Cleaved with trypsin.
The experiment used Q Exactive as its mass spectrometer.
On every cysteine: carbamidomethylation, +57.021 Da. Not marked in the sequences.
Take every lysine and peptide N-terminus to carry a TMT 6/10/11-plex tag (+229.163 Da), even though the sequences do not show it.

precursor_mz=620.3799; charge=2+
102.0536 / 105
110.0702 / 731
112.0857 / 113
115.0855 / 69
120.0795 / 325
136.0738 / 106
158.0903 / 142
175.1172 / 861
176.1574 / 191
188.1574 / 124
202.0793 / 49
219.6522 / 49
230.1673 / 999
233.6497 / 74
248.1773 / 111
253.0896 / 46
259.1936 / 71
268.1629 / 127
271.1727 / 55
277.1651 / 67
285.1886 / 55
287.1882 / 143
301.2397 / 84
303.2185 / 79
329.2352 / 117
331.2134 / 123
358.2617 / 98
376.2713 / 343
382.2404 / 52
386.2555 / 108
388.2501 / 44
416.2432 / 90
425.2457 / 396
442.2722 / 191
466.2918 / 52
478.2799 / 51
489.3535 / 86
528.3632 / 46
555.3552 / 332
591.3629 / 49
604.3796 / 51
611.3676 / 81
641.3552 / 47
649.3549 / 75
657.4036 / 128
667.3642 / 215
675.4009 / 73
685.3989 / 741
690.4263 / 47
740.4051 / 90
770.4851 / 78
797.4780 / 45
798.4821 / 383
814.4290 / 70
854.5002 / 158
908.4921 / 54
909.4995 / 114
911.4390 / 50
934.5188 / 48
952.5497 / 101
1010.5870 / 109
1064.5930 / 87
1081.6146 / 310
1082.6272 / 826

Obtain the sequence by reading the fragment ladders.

The precursor sits at m/z 620.3799 with charge 2+, so the neutral mass is 1238.745 Da.

Here is the y series, read from the C-terminus and starting from water plus a proton (19.018):
y1 175.1172: +156.0994 = R
y ion 442.2722: +267.1550 = a gap that this step does not resolve
y ion 555.3552: +113.0830 = L/I
y ion 797.4780: +242.1228 = a gap, perhaps E + L/I
y ion 854.5002: +57.0222 = G
MH+ - last y ion: 385.25 = a gap, perhaps R, or G + V, after taking off the terminal +229.16

From the N-terminus, the b series, with one proton (1.007) as its origin:
b1 287.1882: +286.1809 = G with the terminal +229.16
b2 386.2555: +99.0673 = V
b ion 685.3989: +299.1434 = a gap, perhaps L/I + W
b ion 798.4821: +113.0832 = L/I
b ion 952.5497: +154.0676 = a gap, perhaps G + P
Last b ion to whole peptide (MH+, less water): 269.19 = a gap, perhaps L/I + R

Given the precursor mass, the b ion at 952.5497 and the y ion at 175.1172 break bonds that are 113.09 apart: L/I

The steps fix GVG{242.1228}L{154.0676}LR, where a mass stands for residues that they leave open. Leu and Ile weigh the same, so both are written L.

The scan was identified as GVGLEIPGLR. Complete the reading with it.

LE accounts for the 242.1228 gap (calc. 242.127).
PG accounts for the 154.0676 gap (calc. 154.074).
Peptide mass: 1238.755 Da (calculated).

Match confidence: confident
Marked peaks: [(230.1673, "tag ion"), (175.1172, "y1"), (685.3989, "b5"), (425.2457, "y4-NH3"), (798.4821, "b6"), (555.3552, "y5"), (667.3642, "y6-NH3"), (442.2722, "y4"), (854.5002, "y8"), (287.1882, "b1"), (158.0903, "y1-NH3"), (657.4036, "a5"), (268.1629, "int(IPG)"), (112.0857, "R-NH3 immonium"), (386.2555, "b2"), (102.0536, "E immonium"), (952.5497, "b8"), (358.2617, "a2"), (611.3676, "precursor-H2O^2+"), (770.4851, "a6"), (259.1936, "a1"), (271.1727, "y2-NH3"), (797.4780, "y7")]